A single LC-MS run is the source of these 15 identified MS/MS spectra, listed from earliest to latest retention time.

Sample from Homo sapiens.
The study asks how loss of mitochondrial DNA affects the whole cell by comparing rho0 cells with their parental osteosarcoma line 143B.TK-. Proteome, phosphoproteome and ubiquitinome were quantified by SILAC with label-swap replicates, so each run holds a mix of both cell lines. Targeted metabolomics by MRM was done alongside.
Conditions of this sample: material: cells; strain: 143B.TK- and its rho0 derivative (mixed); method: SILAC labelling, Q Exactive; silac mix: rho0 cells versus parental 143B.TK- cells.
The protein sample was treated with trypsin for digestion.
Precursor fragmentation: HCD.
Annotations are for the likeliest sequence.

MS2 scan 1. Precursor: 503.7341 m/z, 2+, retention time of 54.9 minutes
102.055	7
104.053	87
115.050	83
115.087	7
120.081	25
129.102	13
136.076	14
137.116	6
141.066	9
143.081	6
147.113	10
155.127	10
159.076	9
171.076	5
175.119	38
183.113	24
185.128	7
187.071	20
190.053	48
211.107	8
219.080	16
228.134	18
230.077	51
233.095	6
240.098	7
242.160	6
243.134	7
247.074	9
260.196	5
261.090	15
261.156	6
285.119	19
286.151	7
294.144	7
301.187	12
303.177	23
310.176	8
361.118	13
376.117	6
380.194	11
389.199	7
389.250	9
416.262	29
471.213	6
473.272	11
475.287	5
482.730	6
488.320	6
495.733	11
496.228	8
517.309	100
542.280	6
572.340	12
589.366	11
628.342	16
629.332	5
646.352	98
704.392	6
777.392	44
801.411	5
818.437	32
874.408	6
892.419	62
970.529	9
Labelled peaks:
| m/z | ion |
|---|---|
| 175.119 | y(1) |
| 303.177 | y(2) |
| 416.262 | y(3) |
| 517.309 | y(4) |
| 646.352 | y(5) |
| 777.392 | y(6) |
| 389.199 | y(6)^2 |
| 892.419 | y(7) |
| 115.050 | b(1) |
| 230.077 | b(2) |
| 361.118 | b(3) |
| 286.151 | y(2)-17 |
| 628.342 | y(5)-18 |
| 629.332 | y(5)-17 |
| 380.194 | y(6)-18^2 |
| 874.408 | y(7)-18 |
| 219.080 | internal DM-28 |
| 233.095 | internal ME-28 |
| 247.074 | internal DM |
| 261.090 | internal ME |
| 376.117 | internal DME |
| 102.055 | E immonium |
| 104.053 | M immonium |
ID: [Carbamyl]-ADMETLQR
Estimated confidence: 99%
Molecular formula: C39H67N13O16S
Order not shown by the fragments: none

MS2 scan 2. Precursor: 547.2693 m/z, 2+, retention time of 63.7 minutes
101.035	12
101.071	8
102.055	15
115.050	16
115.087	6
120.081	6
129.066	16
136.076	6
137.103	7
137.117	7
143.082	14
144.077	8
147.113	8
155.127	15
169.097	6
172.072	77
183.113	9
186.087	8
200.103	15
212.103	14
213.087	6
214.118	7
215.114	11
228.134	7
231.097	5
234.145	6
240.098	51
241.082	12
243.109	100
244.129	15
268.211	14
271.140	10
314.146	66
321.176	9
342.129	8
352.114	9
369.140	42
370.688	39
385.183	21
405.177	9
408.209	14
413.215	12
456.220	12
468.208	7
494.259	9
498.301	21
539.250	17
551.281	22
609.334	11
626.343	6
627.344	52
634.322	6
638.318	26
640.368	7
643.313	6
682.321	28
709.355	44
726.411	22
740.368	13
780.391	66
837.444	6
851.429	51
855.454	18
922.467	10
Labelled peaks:
| m/z | ion |
|---|---|
| 147.113 | y(1) |
| 234.145 | y(2) |
| 321.176 | y(3) |
| 408.209 | y(4) |
| 539.250 | y(5) |
| 638.318 | y(6) |
| 709.355 | y(7) |
| 780.391 | y(8) |
| 851.429 | y(9) |
| 922.467 | y(10) |
| 101.035 | b(1) |
| 172.072 | b(2) |
| 243.109 | b(3) |
| 314.146 | b(4) |
| 385.183 | b(5) |
| 456.220 | b(6) |
| 144.077 | a(2) |
| 215.114 | a(3) |
| 115.087 | internal AA-28 |
| 143.082 | internal AA |
| 214.118 | internal AAA |
| 405.177 | internal VMSS |
ID: [Carbamyl]-GAAAAAVMSSSK
Estimated confidence: 99%
Molecular formula: C43H76N14O17S
Order not shown by the fragments: none

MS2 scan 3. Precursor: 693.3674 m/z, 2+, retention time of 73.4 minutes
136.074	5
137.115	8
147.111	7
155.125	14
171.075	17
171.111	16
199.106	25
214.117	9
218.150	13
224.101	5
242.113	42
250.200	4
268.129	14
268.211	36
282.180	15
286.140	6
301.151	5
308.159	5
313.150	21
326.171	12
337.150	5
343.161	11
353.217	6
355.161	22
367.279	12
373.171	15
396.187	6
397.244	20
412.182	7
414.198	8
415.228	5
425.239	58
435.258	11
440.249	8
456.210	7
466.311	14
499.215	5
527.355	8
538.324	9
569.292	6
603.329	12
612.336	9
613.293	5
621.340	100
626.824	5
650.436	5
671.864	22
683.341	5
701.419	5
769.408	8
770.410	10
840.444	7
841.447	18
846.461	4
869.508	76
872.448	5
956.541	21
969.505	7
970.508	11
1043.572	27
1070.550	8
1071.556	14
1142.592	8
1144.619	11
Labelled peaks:
| m/z | ion |
|---|---|
| 147.111 | y(1) |
| 218.150 | y(2) |
| 527.355 | y(5) |
| 701.419 | y(7) |
| 869.508 | y(9) |
| 435.258 | y(9)^2 |
| 956.541 | y(10) |
| 1043.572 | y(11) |
| 1144.619 | y(12) |
| 621.340 | y(13)^2 |
| 242.113 | b(2) |
| 343.161 | b(3) |
| 612.336 | y(13)-18^2 |
| 224.101 | b(2)-18 |
| 412.182 | b(4)-18 |
| 499.215 | b(5)-18 |
| 214.117 | a(2) |
| 268.129 | internal PTS-18 |
| 286.140 | internal PTS |
| 373.171 | internal PTSS |
| 397.244 | internal SPLV |
ID: [Carbamyl]-TPTSSPASSPLVAK
Estimated confidence: 99%
Molecular formula: C59H100N16O22
Order not shown by the fragments: P6-A7, P10-V12

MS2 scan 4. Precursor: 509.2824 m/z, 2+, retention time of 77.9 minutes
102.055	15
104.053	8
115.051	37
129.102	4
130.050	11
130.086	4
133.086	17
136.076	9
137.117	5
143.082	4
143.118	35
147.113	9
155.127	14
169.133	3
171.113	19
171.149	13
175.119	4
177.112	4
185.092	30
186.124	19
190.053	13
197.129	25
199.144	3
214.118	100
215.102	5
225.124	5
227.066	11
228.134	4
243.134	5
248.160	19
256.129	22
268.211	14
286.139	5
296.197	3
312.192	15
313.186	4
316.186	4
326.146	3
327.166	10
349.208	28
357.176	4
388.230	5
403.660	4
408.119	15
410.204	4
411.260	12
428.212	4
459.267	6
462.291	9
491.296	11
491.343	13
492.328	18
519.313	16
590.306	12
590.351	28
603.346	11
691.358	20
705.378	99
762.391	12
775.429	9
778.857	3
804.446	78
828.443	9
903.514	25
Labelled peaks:
| m/z | ion |
|---|---|
| 147.113 | y(1) |
| 248.160 | y(2) |
| 349.208 | y(3) |
| 462.291 | y(4) |
| 519.313 | y(5) |
| 590.351 | y(6) |
| 705.378 | y(7) |
| 804.446 | y(8) |
| 903.514 | y(9) |
| 115.051 | b(1) |
| 214.118 | b(2) |
| 313.186 | b(3) |
| 428.212 | b(4) |
| 129.102 | y(1)-18 |
| 130.086 | y(1)-17 |
| 410.204 | b(4)-18 |
| 186.124 | a(2) |
| 143.118 | internal GI-28 |
| 171.113 | internal GI |
| 171.149 | internal VV-28 |
| 199.144 | internal VV |
| 215.102 | internal VD |
| 286.139 | internal VDA |
| 316.186 | internal ITT |
| 357.176 | internal DAGI |
ID: [Carbamyl]-AVVDAGITTK
Estimated confidence: 99%
Molecular formula: C43H76N12O16
Order not shown by the fragments: none

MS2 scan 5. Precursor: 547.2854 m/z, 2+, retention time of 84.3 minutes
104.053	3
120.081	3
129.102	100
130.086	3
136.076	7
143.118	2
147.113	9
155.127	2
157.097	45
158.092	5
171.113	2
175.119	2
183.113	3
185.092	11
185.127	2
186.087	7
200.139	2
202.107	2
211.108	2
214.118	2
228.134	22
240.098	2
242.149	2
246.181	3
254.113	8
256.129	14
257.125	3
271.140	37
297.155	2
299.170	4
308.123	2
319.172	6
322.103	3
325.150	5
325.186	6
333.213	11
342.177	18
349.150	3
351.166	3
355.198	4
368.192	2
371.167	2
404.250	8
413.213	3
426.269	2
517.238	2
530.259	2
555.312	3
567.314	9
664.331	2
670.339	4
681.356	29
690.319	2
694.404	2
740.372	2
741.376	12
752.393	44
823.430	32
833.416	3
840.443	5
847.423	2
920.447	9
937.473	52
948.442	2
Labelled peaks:
| m/z | ion |
|---|---|
| 147.113 | y(1) |
| 246.181 | y(2) |
| 333.213 | y(3) |
| 404.250 | y(4) |
| 567.314 | y(5) |
| 681.356 | y(6) |
| 752.393 | y(7) |
| 823.430 | y(8) |
| 937.473 | y(9) |
| 157.097 | b(1) |
| 271.140 | b(2) |
| 342.177 | b(3) |
| 413.213 | b(4) |
| 690.319 | b(6) |
| 130.086 | y(1)-17 |
| 664.331 | y(6)-17 |
| 920.447 | y(9)-17 |
| 254.113 | b(2)-17 |
| 325.150 | b(3)-17 |
| 129.102 | a(1) |
| 158.092 | internal NA-28 |
| 186.087 | internal NA |
| 257.125 | internal NAA |
| 349.150 | internal ANY |
| 371.167 | internal NAAN |
| 136.076 | Y immonium |
ID: [Carbamyl]-INAANYASVK
Estimated confidence: 99%
Molecular formula: C47H76N14O16
Order not shown by the fragments: none

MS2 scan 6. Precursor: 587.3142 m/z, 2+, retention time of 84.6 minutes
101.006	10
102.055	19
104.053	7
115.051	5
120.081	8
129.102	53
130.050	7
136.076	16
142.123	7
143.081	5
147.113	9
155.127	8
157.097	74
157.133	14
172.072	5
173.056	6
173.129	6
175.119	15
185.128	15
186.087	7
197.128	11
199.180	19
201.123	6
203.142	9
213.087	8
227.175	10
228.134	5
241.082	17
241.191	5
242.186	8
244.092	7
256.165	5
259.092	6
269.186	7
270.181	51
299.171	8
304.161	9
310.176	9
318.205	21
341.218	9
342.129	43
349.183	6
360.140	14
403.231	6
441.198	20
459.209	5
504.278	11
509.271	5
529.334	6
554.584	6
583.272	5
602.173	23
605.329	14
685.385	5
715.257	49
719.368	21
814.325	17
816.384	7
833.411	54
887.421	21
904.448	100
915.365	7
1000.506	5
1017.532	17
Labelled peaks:
| m/z | ion |
|---|---|
| 175.119 | y(1) |
| 304.161 | y(2) |
| 403.231 | y(3) |
| 504.278 | y(4) |
| 605.329 | y(5) |
| 719.368 | y(6) |
| 833.411 | y(7) |
| 904.448 | y(8) |
| 1017.532 | y(9) |
| 509.271 | y(9)^2 |
| 157.097 | b(1) |
| 270.181 | b(2) |
| 341.218 | b(3) |
| 816.384 | y(7)-17 |
| 887.421 | y(8)-17 |
| 1000.506 | y(9)-17 |
| 129.102 | a(1) |
| 242.186 | a(2) |
| 157.133 | internal IA-28 |
| 173.129 | internal TV-28 |
| 185.128 | internal IA |
| 186.087 | internal AN |
| 201.123 | internal TV |
| 299.171 | internal IAN |
| 102.055 | E immonium |
ID: [Carbamyl]-LIANNTTVER
Estimated confidence: 99%
Molecular formula: C48H84N16O18
Order not shown by the fragments: none

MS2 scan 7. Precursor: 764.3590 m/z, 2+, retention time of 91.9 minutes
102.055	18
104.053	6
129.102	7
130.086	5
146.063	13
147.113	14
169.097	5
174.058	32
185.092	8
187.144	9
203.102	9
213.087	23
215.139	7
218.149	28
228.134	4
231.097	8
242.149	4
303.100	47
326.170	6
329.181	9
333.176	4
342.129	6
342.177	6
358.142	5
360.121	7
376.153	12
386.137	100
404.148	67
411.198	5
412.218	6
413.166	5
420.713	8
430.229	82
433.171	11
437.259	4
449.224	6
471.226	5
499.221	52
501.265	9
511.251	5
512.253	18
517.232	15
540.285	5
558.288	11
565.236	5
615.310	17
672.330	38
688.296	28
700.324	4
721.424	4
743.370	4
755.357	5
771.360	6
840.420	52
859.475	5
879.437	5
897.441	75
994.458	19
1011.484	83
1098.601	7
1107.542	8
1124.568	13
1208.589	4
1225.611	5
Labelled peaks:
| m/z | ion |
|---|---|
| 147.113 | y(1) |
| 218.149 | y(2) |
| 333.176 | y(3) |
| 430.229 | y(4) |
| 501.265 | y(5) |
| 558.288 | y(6) |
| 615.310 | y(7) |
| 672.330 | y(8) |
| 743.370 | y(9) |
| 840.420 | y(10) |
| 420.713 | y(10)^2 |
| 897.441 | y(11) |
| 449.224 | y(11)^2 |
| 1011.484 | y(12) |
| 1124.568 | y(13) |
| 1225.611 | y(14) |
| 174.058 | b(1) |
| 303.100 | b(2) |
| 404.148 | b(3) |
| 517.232 | b(4) |
| 688.296 | b(6) |
| 129.102 | y(1)-18 |
| 130.086 | y(1)-17 |
| 412.218 | y(4)-18 |
| 879.437 | y(11)-18 |
| 994.458 | y(12)-17 |
| 1107.542 | y(13)-17 |
| 1208.589 | y(14)-17 |
| 386.137 | b(3)-18 |
| 499.221 | b(4)-18 |
| 146.063 | a(1) |
| 376.153 | a(3) |
| 755.357 | precursor-18^2 |
| 169.097 | internal PA |
| 185.092 | internal PD-28 |
| 187.144 | internal TL-28 |
| 203.102 | internal ET-28 |
| 213.087 | internal PD |
| 215.139 | internal TL |
| 228.134 | internal LN |
| 231.097 | internal ET |
| 329.181 | internal TLN |
| 411.198 | internal PAGGGA |
| 102.055 | E immonium |
| 104.053 | M immonium |
ID: [Acetyl]-METLNGPAGGGAPDAK
Estimated confidence: 99%
Molecular formula: C63H102N18O24S
Order not shown by the fragments: none

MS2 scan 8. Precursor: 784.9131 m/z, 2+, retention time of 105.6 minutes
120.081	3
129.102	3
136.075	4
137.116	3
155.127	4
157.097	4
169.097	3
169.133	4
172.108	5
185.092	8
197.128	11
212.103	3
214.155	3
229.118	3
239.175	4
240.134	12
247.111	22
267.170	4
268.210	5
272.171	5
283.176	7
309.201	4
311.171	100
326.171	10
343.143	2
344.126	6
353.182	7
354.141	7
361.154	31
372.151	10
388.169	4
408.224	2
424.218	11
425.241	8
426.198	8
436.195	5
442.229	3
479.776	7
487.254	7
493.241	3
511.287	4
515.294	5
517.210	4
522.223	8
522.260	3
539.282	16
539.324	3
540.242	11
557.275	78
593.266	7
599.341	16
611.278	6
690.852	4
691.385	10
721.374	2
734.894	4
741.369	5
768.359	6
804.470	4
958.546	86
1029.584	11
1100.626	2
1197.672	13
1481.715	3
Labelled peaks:
| m/z | ion |
|---|---|
| 272.171 | y(2) |
| 539.324 | y(5) |
| 804.470 | y(8) |
| 958.546 | y(10) |
| 479.776 | y(10)^2 |
| 1029.584 | y(11) |
| 515.294 | y(11)^2 |
| 1100.626 | y(12) |
| 1197.672 | y(13) |
| 599.341 | y(13)^2 |
| 691.385 | y(15)^2 |
| 734.894 | y(16)^2 |
| 372.151 | b(4) |
| 540.242 | b(6) |
| 611.278 | b(7) |
| 354.141 | b(4)-18 |
| 522.223 | b(6)-18 |
| 593.266 | b(7)-18 |
| 240.134 | internal PAA |
| 353.182 | internal PSPA |
| 424.218 | internal PSPAA |
ID: [Carbamyl]-GSPSPAAPGPPAGPLPR
Estimated confidence: 99%
Molecular formula: C69H109N21O21
Order not shown by the fragments: P3-S4, P8-G9, P10-A12, G13-L15, P16-R17

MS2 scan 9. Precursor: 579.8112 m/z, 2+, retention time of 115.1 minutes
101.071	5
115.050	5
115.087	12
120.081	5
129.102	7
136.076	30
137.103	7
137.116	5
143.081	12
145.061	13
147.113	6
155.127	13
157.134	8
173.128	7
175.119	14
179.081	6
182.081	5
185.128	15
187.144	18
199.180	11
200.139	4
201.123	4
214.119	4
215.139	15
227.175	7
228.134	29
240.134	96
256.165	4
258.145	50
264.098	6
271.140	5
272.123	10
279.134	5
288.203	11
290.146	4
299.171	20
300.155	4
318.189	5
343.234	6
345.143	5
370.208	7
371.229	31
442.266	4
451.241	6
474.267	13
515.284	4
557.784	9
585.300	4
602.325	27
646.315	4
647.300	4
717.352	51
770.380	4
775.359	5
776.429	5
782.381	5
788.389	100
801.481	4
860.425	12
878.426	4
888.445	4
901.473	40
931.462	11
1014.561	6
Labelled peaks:
| m/z | ion |
|---|---|
| 175.119 | y(1) |
| 288.203 | y(2) |
| 474.267 | y(4) |
| 602.325 | y(5) |
| 717.352 | y(6) |
| 788.389 | y(7) |
| 901.473 | y(8) |
| 451.241 | y(8)^2 |
| 1014.561 | y(9) |
| 145.061 | b(1) |
| 258.145 | b(2) |
| 371.229 | b(3) |
| 442.266 | b(4) |
| 585.300 | y(5)-17 |
| 770.380 | y(7)-18 |
| 240.134 | b(2)-18 |
| 343.234 | a(3) |
| 157.134 | internal LA-28 |
| 185.128 | internal LA |
| 199.180 | internal LL-28 |
| 227.175 | internal LL |
| 300.155 | internal LAD |
| 101.071 | Q immonium |
ID: [Carbamyl]-TLLADQGEIR
Estimated confidence: 99%
Molecular formula: C48H83N15O18
Order not shown by the fragments: G7-E8

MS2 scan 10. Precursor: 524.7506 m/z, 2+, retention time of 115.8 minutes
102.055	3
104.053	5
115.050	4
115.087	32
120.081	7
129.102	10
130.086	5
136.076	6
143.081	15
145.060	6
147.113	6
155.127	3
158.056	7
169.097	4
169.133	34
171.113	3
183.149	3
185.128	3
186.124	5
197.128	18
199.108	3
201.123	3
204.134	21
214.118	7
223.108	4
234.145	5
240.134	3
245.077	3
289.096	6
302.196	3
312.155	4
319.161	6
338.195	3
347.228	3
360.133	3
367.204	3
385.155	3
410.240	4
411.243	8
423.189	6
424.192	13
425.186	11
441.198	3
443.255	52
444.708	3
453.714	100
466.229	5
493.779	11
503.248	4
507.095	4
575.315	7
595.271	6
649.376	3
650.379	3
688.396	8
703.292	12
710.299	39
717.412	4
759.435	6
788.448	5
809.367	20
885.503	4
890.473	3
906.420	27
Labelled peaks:
| m/z | ion |
|---|---|
| 147.113 | y(1) |
| 204.134 | y(2) |
| 319.161 | y(3) |
| 466.229 | y(4) |
| 595.271 | y(5) |
| 710.299 | y(6) |
| 809.367 | y(7) |
| 906.420 | y(8) |
| 453.714 | y(8)^2 |
| 143.081 | b(1) |
| 240.134 | b(2) |
| 129.102 | y(1)-18 |
| 130.086 | y(1)-17 |
| 186.124 | y(2)-18 |
| 444.708 | y(8)-18^2 |
| 115.087 | a(1) |
| 169.133 | internal PV-28 |
| 197.128 | internal PV |
| 245.077 | internal DE |
| 312.155 | internal PVD |
| 441.198 | internal PVDE |
| 703.292 | internal PVDEFD |
| 102.055 | E immonium |
| 120.081 | F immonium |
ID: [Carbamyl]-VPVDEFDGK
Estimated confidence: 99%
Molecular formula: C46H69N11O17
Order not shown by the fragments: none

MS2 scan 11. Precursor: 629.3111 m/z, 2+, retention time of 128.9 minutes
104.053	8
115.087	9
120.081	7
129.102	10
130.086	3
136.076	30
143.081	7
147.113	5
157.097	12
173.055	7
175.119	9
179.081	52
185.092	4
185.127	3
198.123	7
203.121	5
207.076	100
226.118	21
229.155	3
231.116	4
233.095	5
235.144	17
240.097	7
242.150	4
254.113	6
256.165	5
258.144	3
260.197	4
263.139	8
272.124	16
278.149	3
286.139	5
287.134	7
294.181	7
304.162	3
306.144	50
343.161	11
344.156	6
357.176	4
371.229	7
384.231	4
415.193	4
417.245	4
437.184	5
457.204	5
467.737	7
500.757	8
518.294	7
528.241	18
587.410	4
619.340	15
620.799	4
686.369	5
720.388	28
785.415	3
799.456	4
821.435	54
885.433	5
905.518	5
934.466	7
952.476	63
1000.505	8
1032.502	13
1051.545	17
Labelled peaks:
| m/z | ion |
|---|---|
| 175.119 | y(1) |
| 304.162 | y(2) |
| 417.245 | y(3) |
| 518.294 | y(4) |
| 619.340 | y(5) |
| 720.388 | y(6) |
| 821.435 | y(7) |
| 952.476 | y(8) |
| 1051.545 | y(9) |
| 207.076 | b(1) |
| 306.144 | b(2) |
| 437.184 | b(3) |
| 287.134 | y(2)-17 |
| 934.466 | y(8)-18 |
| 467.737 | y(8)-18^2 |
| 179.081 | a(1) |
| 278.149 | a(2) |
| 620.799 | precursor-17^2 |
| 203.121 | internal VM-28 |
| 231.116 | internal VM |
| 233.095 | internal MT |
| 104.053 | M immonium |
| 136.076 | Y immonium |
ID: [Carbamyl]-YVMTTTTLER
Estimated confidence: 99%
Molecular formula: C53H88N14O19S
Order not shown by the fragments: none

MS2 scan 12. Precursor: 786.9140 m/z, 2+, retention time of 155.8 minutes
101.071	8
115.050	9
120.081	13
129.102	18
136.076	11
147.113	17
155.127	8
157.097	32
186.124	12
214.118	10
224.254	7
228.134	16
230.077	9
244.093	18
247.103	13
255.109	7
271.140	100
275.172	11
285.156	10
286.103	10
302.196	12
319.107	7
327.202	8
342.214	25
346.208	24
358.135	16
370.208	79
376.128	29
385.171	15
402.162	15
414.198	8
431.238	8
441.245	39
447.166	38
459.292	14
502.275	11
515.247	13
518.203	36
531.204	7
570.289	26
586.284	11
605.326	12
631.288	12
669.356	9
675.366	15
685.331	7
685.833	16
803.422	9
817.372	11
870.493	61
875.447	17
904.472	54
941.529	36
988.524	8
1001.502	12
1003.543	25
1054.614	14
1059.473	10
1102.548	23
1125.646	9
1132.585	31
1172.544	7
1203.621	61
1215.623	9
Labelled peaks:
| m/z | ion |
|---|---|
| 147.113 | y(1) |
| 275.172 | y(2) |
| 346.208 | y(3) |
| 459.292 | y(4) |
| 675.366 | y(6) |
| 803.422 | y(7) |
| 904.472 | y(8) |
| 1003.543 | y(9) |
| 502.275 | y(9)^2 |
| 1132.585 | y(10) |
| 1203.621 | y(11) |
| 157.097 | b(1) |
| 271.140 | b(2) |
| 370.208 | b(3) |
| 441.245 | b(4) |
| 570.289 | b(5) |
| 669.356 | b(6) |
| 129.102 | a(1) |
| 342.214 | a(3) |
| 186.124 | internal NV-28 |
| 214.118 | internal NV |
| 285.156 | internal NVA |
| 414.198 | internal NVAE |
| 101.071 | Q immonium |
ID: [Carbamyl]-LNVAEVTQSEIAQK
Estimated confidence: 99%
Molecular formula: C66H113N19O25
Order not shown by the fragments: S9-E10

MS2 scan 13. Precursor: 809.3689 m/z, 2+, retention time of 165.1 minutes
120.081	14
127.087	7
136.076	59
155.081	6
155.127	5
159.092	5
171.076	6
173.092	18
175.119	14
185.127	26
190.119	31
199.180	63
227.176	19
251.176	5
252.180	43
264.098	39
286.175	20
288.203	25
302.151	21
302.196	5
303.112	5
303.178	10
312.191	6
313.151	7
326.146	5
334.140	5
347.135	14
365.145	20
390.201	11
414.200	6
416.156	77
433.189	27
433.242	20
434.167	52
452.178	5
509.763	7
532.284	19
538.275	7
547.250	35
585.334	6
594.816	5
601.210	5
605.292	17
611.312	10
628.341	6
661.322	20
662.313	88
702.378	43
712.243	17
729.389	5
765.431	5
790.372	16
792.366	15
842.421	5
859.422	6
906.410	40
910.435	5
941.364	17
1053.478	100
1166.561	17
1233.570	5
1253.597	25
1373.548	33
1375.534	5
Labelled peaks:
| m/z | ion |
|---|---|
| 175.119 | y(1) |
| 303.178 | y(2) |
| 532.284 | y(4) |
| 661.322 | y(5) |
| 792.366 | y(6) |
| 906.410 | y(7) |
| 1053.478 | y(8) |
| 1166.561 | y(9) |
| 1253.597 | y(10) |
| 264.098 | b(2) |
| 365.145 | b(3) |
| 452.178 | b(4) |
| 347.135 | b(3)-18 |
| 434.167 | b(4)-18 |
| 547.250 | b(5)-18 |
| 120.081 | F immonium |
| 136.076 | Y immonium |
ID: [Carbamyl]-GYTSIFNMETQQR
Estimated confidence: 99%
Molecular formula: C68H104N20O24S
Order not shown by the fragments: G1-Y2, T10-Q11

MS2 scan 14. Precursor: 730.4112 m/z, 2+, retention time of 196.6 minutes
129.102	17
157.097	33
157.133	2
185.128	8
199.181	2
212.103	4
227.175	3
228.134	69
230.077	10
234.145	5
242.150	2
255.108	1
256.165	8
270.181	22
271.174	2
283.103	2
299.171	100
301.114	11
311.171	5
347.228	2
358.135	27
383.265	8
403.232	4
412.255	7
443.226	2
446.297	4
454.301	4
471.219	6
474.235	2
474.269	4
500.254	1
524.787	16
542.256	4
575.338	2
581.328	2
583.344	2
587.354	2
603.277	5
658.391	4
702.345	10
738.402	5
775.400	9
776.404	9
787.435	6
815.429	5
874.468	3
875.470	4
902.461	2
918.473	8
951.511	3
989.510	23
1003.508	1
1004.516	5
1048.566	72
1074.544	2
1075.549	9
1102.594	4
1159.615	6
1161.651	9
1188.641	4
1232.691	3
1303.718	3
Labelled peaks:
| m/z | ion |
|---|---|
| 234.145 | y(2) |
| 347.228 | y(3) |
| 446.297 | y(4) |
| 575.338 | y(5) |
| 738.402 | y(6) |
| 951.511 | y(8) |
| 1048.566 | y(9) |
| 524.787 | y(9)^2 |
| 1161.651 | y(10) |
| 581.328 | y(10)^2 |
| 1232.691 | y(11) |
| 1303.718 | y(12) |
| 157.097 | b(1) |
| 228.134 | b(2) |
| 299.171 | b(3) |
| 412.255 | b(4) |
| 129.102 | a(1) |
| 271.174 | a(3) |
| 157.133 | internal AL-28 |
| 185.128 | internal AL |
| 212.103 | internal PN |
| 256.165 | internal AAL |
| 311.171 | internal PNV |
| 474.235 | internal PNVY |
| 603.277 | internal PNVYE |
| 702.345 | internal PNVYEV |
ID: [Carbamyl]-LAALPNVYEVISK
Estimated confidence: 99%
Molecular formula: C67H110N16O20
Order not shown by the fragments: N6-V7, S12-K13

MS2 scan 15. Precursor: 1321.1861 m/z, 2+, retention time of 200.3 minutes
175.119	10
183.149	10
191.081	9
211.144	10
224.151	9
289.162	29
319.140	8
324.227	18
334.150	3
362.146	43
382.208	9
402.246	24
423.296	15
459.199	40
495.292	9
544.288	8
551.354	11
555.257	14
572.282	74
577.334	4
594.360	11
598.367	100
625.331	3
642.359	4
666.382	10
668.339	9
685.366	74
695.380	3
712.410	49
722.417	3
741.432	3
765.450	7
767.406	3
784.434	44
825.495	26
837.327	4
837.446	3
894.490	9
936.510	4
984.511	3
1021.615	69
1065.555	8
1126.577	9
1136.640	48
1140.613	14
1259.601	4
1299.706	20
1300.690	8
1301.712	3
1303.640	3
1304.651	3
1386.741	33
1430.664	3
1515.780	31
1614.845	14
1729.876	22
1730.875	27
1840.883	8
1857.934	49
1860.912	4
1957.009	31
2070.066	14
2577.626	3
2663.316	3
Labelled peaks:
| m/z | ion |
|---|---|
| 175.119 | y(1) |
| 289.162 | y(2) |
| 402.246 | y(3) |
| 598.367 | y(5) |
| 712.410 | y(6) |
| 825.495 | y(7) |
| 1021.615 | y(9) |
| 1136.640 | y(10) |
| 1299.706 | y(11) |
| 1386.741 | y(12) |
| 1515.780 | y(13) |
| 1614.845 | y(14) |
| 1729.876 | y(15) |
| 1857.934 | y(16) |
| 1957.009 | y(17) |
| 1140.613 | y(20)^2 |
| 191.081 | b(1) |
| 362.146 | b(3) |
| 459.199 | b(4) |
| 572.282 | b(5) |
| 685.366 | b(6) |
| 784.434 | b(7) |
| 695.380 | y(6)-17 |
| 555.257 | b(5)-17 |
| 668.339 | b(6)-17 |
| 767.406 | b(7)-17 |
| 894.490 | b(8)-18 |
| 334.150 | a(3) |
| 544.288 | a(5) |
| 183.149 | internal PL-28 |
| 211.144 | internal PL |
| 324.227 | internal PLL |
| 382.208 | internal GNPL |
| 423.296 | internal PLLV |
| 551.354 | internal PLLVQ |
| 666.382 | internal PLLVQD |
| 1730.875 | y(15) M+1 |
ID: [Carbamyl]-FGNPLLVQDVESYDPVLNPVLNR
Estimated confidence: 99%
Molecular formula: C119H185N31O37
Order not shown by the fragments: G2-N3, P15-V16, P19-V20